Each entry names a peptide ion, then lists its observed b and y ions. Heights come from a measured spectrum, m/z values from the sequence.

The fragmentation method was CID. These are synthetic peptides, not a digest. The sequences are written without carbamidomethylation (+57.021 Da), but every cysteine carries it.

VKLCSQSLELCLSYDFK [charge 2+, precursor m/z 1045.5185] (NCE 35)
294.181/62 "y2+"
341.255/55 "b3+"
409.208/145 "y3+"
501.285/72 "b4+"
523.255/19 "y8++"
523.271/19 "b9++"
572.271/223 "y4+"
579.813/21 "b10++"
588.317/52 "b5+"
644.318/28 "y10++"
659.304/615 "y5+"
687.834/6 "y11++"
716.370/162 "b12++"
716.376/162 "b6+"
759.886/26 "b13++"
772.388/390 "y6+"
795.379/23 "y13++"
803.408/165 "b7+"
841.418/62 "b14++"
875.395/50 "y14++"
898.932/129 "b15++"
916.492/426 "b8+"
932.418/999 "y7+"
972.466/69 "b16++"
995.984/335 "y16++"
1158.619/530 "b10+"
1174.545/892 "y9+"
1287.629/412 "y10+"
1318.649/251 "b11+"
1374.661/832 "y11+"
1431.733/460 "b12+"
1502.720/143 "y12+"
1518.766/199 "b13+"
1589.752/437 "y13+"
1681.829/165 "b14+"
1749.782/431 "y14+"
1796.856/804 "b15+"
1862.866/314 "y15+"
1943.924/76 "b16+"

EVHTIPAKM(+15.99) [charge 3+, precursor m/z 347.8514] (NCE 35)
166.053/6 "y1+"
183.096/1 "y3++"
229.118/1 "b2+"
231.623/999 "y4++"
288.165/1 "y5++"
290.658/47 "b5++"
294.148/24 "y2+"
338.689/5 "y6++"
339.184/7 "b6++"
365.185/93 "y3+"
366.177/20 "b3+"
374.703/1 "b7++"
407.218/7 "y7++"
438.751/8 "b8++"
456.752/2 "y8++"
462.238/564 "y4+"
467.225/9 "b4+"
575.322/1 "y5+"
580.309/30 "b5+"
676.370/1 "y6+"
748.399/1 "b7+"

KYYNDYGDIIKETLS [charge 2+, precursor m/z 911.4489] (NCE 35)
292.166/10 "b2+"
320.182/1 "y3+"
449.224/21 "y4+"
455.229/25 "b3+"
488.271/2 "y9++"
510.209/1 "b8++"
566.751/4 "b9++"
569.272/15 "b4+"
577.319/145 "y5+"
623.293/7 "b10++"
627.317/1 "y11++"
684.299/228 "b5+"
684.338/228 "y12++"
687.340/26 "b11++"
690.403/74 "y6+"
751.862/208 "b12++"
802.386/331 "b13++"
803.487/100 "y7+"
847.362/110 "b6+"
847.401/110 "y14++"
858.928/999 "b14++"
904.384/10 "b7+"
918.514/3 "y8+"
975.536/49 "y9+"
1019.411/209 "b8+"
1132.495/218 "b9+"
1138.599/196 "y10+"
1245.579/599 "b10+"
1253.626/24 "y11+"
1367.669/36 "y12+"
1373.674/97 "b11+"
1502.716/23 "b12+"
1530.732/64 "y13+"
1603.764/4 "b13+"
1693.796/41 "y14+"

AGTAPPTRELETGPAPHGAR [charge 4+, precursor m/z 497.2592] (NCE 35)
147.417/5 "y4+++"
175.119/7 "y1+"
179.768/4 "y5+++"
203.447/7 "y6+++"
220.622/14 "y4++"
230.114/109 "b3+"
246.156/9 "y2+"
269.148/130 "y5++"
288.488/17 "y9+++"
301.151/436 "b4+"
303.178/78 "y3+"
304.667/49 "y6++"
331.502/59 "y10+++"
353.193/322 "y7++"
369.196/52 "y11+++"
376.706/9 "b8++"
381.704/520 "y8++"
398.203/13 "b5+"
412.211/42 "y12+++"
432.228/533 "y9++"
440.236/214 "y4+"
441.227/66 "b9++"
464.244/46 "y13+++"
497.769/12 "b10++"
497.927/12 "y14+++"
537.289/190 "y5+"
553.291/475 "y11++"
580.960/21 "b18+++"
586.308/999 "y17+++"
596.304/59 "b7+"
608.326/52 "y6+"
612.815/129 "b12++"
617.812/50 "y12++"
619.990/408 "y18+++"
638.998/144 "y19+++"
641.325/66 "b13++"
689.852/14 "b14++"
705.379/34 "y7+"
746.387/9 "y14++"
752.405/3 "b8+"
762.401/15 "y8+"
794.913/41 "y15++"
863.448/18 "y9+"
881.448/2 "b9+"
906.455/5 "b19++"
992.491/2 "y10+"
1105.575/10 "y11+"

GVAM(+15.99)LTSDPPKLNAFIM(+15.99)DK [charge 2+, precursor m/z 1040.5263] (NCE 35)
375.170/5 "b4+"
409.175/23 "y3+"
488.254/47 "b5+"
522.259/8 "y4+"
548.297/11 "y9++"
557.284/12 "b11++"
589.301/58 "b6+"
645.350/32 "y11++"
669.328/28 "y5+"
670.848/14 "b13++"
676.333/35 "b7+"
706.366/21 "b14++"
740.365/27 "y6+"
746.379/31 "y13++"
791.360/261 "b8+"
796.903/43 "y14++"
836.442/65 "b16++"
853.445/40 "y15++"
854.408/67 "y7+"
888.413/53 "b9+"
909.960/73 "b17++"
926.963/125 "y16++"
962.481/48 "y17++"
967.474/192 "b18++"
967.492/192 "y8+"
1012.016/90 "y18++"
1095.587/37 "y9+"
1113.561/19 "b11+"
1226.645/38 "b12+"
1289.692/999 "y11+"
1340.688/43 "b13+"
1404.719/31 "y12+"
1411.725/17 "b14+"
1491.751/42 "y13+"
1558.793/10 "b15+"
1592.799/38 "y14+"
1671.877/52 "b16+"
1705.883/10 "y15+"
1923.955/5 "y17+"
1933.940/31 "b18+"

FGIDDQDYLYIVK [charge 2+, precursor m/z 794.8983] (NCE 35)
246.181/86 "y2+"
318.181/66 "b3+"
359.265/242 "y3+"
433.208/216 "b4+"
457.255/6 "y7++"
521.284/16 "y8++"
522.329/525 "y4+"
548.235/206 "b5+"
578.798/11 "y9++"
635.413/253 "y5+"
636.311/82 "y10++"
676.294/105 "b6+"
692.853/323 "y11++"
721.364/102 "y12++"
791.321/1 "b7+"
798.476/65 "y6+"
913.503/563 "y7+"
954.384/92 "b8+"
1041.562/523 "y8+"
1067.468/204 "b9+"
1156.589/600 "y9+"
1230.531/243 "b10+"
1271.615/999 "y10+"
1343.615/214 "b11+"
1384.699/33 "y11+"
1441.721/41 "y12+"
1442.684/161 "b12+"

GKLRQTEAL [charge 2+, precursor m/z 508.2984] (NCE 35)
186.124/38 "b2+"
203.139/73 "y2+"
228.158/1 "b4++"
292.187/3 "b5++"
299.208/19 "b3+"
332.182/10 "y3+"
342.711/35 "b6++"
359.198/4 "y6++"
407.233/333 "b7++"
415.740/19 "y7++"
433.229/7 "y4+"
442.751/999 "b8++"
455.309/61 "b4+"
479.788/18 "y8++"
561.288/14 "y5+"
583.367/49 "b5+"
684.415/69 "b6+"
717.389/67 "y6+"
813.458/190 "b7+"
830.473/148 "y7+"
884.495/62 "b8+"

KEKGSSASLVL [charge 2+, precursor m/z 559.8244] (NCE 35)
231.170/80 "y2+"
258.145/20 "b2+"
309.166/1 "b6++"
344.254/11 "y3+"
344.685/11 "b7++"
386.240/36 "b3+"
388.201/8 "b8++"
431.256/95 "y9++"
431.286/95 "y4+"
443.261/13 "b4+"
444.743/246 "b9++"
494.277/999 "b10++"
502.324/2 "y5+"
530.293/51 "b5+"
589.356/3 "y6+"
617.325/26 "b6+"
676.388/2 "y7+"
688.362/94 "b7+"
733.409/11 "y8+"
775.394/62 "b8+"
861.504/23 "y9+"
888.479/265 "b9+"
987.547/35 "b10+"
990.547/41 "y10+"

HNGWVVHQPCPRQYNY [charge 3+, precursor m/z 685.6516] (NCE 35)
248.109/11 "b4++"
252.109/128 "b2+"
296.124/22 "y2+"
309.131/31 "b3+"
347.177/26 "b6++"
372.177/30 "y5++"
415.706/252 "b7++"
420.704/10 "y6++"
459.187/107 "y3+"
479.736/921 "b8++"
495.210/57 "b4+"
500.719/35 "y7++"
528.262/56 "b9++"
549.245/505 "y8++"
587.246/148 "y4+"
594.278/210 "b5+"
608.277/139 "b10++"
613.275/187 "y9++"
656.804/105 "b11++"
693.347/250 "b6+"
731.338/63 "y11++"
734.854/29 "b12++"
743.347/37 "y5+"
780.872/35 "y12++"
798.884/43 "b13++"
830.406/290 "b7+"
840.400/218 "y6+"
873.912/109 "y13++"
880.415/122 "b14++"
937.437/199 "b15++"
958.464/222 "b8+"
959.444/844 "y15++"
1000.431/52 "y7+"
1055.517/8 "b9+"
1097.483/999 "y8+"
1215.548/15 "b10+"
1225.542/112 "y9+"
1362.601/19 "y10+"
1461.669/7 "y11+"

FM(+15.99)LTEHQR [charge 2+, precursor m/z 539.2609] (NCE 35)
175.119/82 "y1+"
285.143/30 "y4++"
295.111/289 "b2+"
303.178/169 "y2+"
335.667/66 "y5++"
388.176/23 "b6++"
392.209/204 "y6++"
408.195/153 "b3+"
440.236/293 "y3+"
452.205/33 "b7++"
465.727/211 "y7++"
509.243/140 "b4+"
569.279/192 "y4+"
638.285/42 "b5+"
670.327/516 "y5+"
775.344/160 "b6+"
783.411/999 "y6+"
903.403/96 "b7+"
930.446/59 "y7+"

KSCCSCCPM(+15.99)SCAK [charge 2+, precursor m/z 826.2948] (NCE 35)
355.154/20 "y6++"
376.165/107 "b3+"
378.181/227 "y3+"
435.169/34 "y7++"
465.213/247 "y4+"
536.196/67 "b4+"
623.228/111 "b5+"
638.716/83 "y10++"
709.301/999 "y6+"
717.724/9 "b11++"
718.731/230 "y11++"
762.247/378 "y12++"
783.258/223 "b6+"
869.331/407 "y7+"
943.289/616 "b7+"
1029.362/307 "y8+"
1116.394/227 "y9+"
1187.377/152 "b9+"
1274.409/32 "b10+"
1276.425/235 "y10+"
1434.440/36 "b11+"
1436.455/123 "y11+"
1505.477/337 "b12+"
1523.487/285 "y12+"

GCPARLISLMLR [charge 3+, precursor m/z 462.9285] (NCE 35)
175.119/11 "y1+"
210.125/2 "y3++"
218.059/123 "b2+"
266.667/2 "y4++"
271.629/4 "b5++"
288.203/11 "y2+"
310.183/8 "y5++"
315.112/3 "b3+"
328.171/22 "b6++"
366.725/7 "y6++"
384.713/123 "b7++"
386.149/10 "b4+"
419.243/41 "y3+"
423.267/8 "y7++"
428.229/24 "b8++"
484.771/18 "b9++"
501.318/4 "y8++"
532.328/15 "y4+"
542.250/4 "b5+"
550.291/10 "b10++"
585.363/999 "y10++"
619.360/70 "y5+"
655.334/8 "b6+"
665.378/34 "y11++"
732.444/3 "y6+"
768.419/5 "b7+"
845.528/1 "y7+"
855.451/1 "b8+"

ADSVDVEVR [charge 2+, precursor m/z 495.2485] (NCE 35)
175.119/47 "y1+"
187.071/103 "b2+"
274.103/174 "b3+"
274.187/174 "y2+"
309.166/30 "y5++"
373.172/105 "b4+"
402.217/275 "y7++"
403.230/304 "y3+"
459.730/46 "y8++"
488.199/48 "b5+"
502.298/121 "y4+"
587.267/68 "b6+"
617.325/999 "y5+"
716.310/160 "b7+"
716.394/160 "y6+"
803.426/279 "y7+"
815.378/41 "b8+"
918.453/6 "y8+"

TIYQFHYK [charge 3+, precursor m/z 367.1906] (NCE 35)
147.113/2 "y1+"
215.139/74 "b2+"
224.121/1 "y3++"
297.655/1 "y4++"
310.176/6 "y2+"
361.685/1 "y5++"
378.202/1 "b3+"
395.698/1 "b6++"
443.216/999 "y6++"
447.235/3 "y3+"
477.229/1 "b7++"
499.758/30 "y7++"
506.261/1 "b4+"
594.303/22 "y4+"
722.362/2 "y5+"